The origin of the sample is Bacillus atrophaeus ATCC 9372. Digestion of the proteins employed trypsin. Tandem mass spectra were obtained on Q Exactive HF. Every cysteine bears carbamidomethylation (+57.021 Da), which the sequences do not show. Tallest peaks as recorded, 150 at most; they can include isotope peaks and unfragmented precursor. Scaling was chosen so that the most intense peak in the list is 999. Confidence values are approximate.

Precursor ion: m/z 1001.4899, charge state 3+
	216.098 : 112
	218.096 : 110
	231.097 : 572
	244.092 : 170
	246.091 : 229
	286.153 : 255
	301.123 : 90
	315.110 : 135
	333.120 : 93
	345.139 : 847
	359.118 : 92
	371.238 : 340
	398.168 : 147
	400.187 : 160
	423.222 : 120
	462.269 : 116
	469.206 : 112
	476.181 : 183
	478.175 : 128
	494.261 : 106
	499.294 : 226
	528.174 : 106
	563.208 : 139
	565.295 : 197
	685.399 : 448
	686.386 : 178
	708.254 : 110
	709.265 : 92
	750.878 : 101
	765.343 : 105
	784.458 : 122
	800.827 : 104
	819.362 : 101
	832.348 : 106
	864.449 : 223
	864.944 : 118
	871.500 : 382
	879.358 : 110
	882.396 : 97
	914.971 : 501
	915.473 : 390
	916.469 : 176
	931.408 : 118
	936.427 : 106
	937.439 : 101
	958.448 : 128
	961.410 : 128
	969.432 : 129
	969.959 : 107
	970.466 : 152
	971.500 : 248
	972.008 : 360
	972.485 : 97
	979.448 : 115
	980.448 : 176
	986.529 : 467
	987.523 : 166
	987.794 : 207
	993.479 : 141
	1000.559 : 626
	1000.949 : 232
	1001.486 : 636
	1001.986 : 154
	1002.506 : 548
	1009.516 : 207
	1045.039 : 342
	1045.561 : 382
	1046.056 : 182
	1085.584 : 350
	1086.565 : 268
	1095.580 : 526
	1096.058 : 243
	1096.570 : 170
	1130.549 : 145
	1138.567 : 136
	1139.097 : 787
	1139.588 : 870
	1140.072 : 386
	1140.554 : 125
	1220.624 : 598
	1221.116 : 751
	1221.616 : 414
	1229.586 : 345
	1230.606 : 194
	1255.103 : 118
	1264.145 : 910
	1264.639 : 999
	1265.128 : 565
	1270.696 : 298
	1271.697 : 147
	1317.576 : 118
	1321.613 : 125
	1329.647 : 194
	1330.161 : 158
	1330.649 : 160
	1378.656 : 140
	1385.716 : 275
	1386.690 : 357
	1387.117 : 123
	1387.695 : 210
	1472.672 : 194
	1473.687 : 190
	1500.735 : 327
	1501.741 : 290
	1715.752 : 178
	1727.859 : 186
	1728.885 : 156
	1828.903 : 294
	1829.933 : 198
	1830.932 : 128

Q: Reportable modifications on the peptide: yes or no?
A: Yes. Modification entry: deamidation on N15.

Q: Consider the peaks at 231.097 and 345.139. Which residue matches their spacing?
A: Observed difference: 114.042. Matching residue: asparagine (N). Residue mass: 114.043.

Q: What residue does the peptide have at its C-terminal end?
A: Arginine (R).

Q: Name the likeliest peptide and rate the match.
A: TENMSYSTFITNLDN[Deamidated]GKVDSVSVQPVR (very high)

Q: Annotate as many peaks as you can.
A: TN internal = 216.10; NM-CO internal = 218.10; b2+ = 231.10; EN internal = 244.09; NM internal = 246.09; NMS-H2O internal = 315.11; NMS internal = 333.12; b3+ = 345.14; y3+ = 371.24; b4+ = 476.18; y4+ = 499.29; b5+ = 563.21; y6+ = 685.40; b6-H2O+ = 708.25; y14++ = 750.88; y7+ = 784.46; y16++ = 864.45; y16++ isotope = 864.94; y8+ = 871.50; y17++ = 914.97; y17++ isotope = 915.47; y18++ = 971.50; y18++ isotope = 972.01; y9+ = 986.53; precursor+++ = 1001.49; y19++ = 1045.04; y10+ = 1085.58; y20-H2O++ = 1086.57; y20++ = 1095.58; y21-NH3++ = 1130.55; y21++ = 1139.10; y22++ = 1220.62; y22++ isotope = 1221.12; y22++ 2nd isotope = 1221.62; y23-H2O++ = 1255.10; y23++ = 1264.15; y23++ isotope = 1264.64; y12+ = 1270.70; y12+ isotope = 1271.70; y24++ = 1329.65; y13+ = 1385.72; y25++ = 1386.69; y14+ = 1500.74; y14+ isotope = 1501.74; y16+ = 1727.86; y17+ = 1828.90

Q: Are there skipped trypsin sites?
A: The number of missed sites is 1: after K17.

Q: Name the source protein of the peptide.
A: ATP-dependent zinc metalloprotease FtsH (ftsH, A0ABN3ZFS3), residues 32 to 58.